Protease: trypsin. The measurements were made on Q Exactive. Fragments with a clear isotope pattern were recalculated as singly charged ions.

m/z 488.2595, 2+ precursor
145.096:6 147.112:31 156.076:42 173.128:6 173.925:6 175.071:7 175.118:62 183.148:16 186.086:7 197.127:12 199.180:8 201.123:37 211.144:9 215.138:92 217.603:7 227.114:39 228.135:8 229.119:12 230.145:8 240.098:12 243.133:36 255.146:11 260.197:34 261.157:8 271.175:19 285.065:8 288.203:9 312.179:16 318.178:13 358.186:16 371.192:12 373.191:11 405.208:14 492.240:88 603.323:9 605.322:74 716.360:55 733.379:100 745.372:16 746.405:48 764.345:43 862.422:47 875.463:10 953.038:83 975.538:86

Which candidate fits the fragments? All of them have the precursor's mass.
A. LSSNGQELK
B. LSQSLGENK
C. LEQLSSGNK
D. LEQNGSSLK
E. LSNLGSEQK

Pick C, LEQLSSGNK. Matched ions (b and y): 4 for A, 4 for B, 10 for C, 7 for D and 3 for E.

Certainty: 99%
Fragment matches:
- y1, 147.112
- int LS-CO, 173.128
- int SS, 175.071
- int LS, 201.123
- a2, 215.138
- b2, 243.133
- y2, 261.157
- y3, 318.178
- y7-H2O++, 358.186
- b3, 371.192
- y4, 405.208
- y5, 492.240
- y6, 605.322
- y7-NH3, 716.360
- y7, 733.379
- y8, 862.422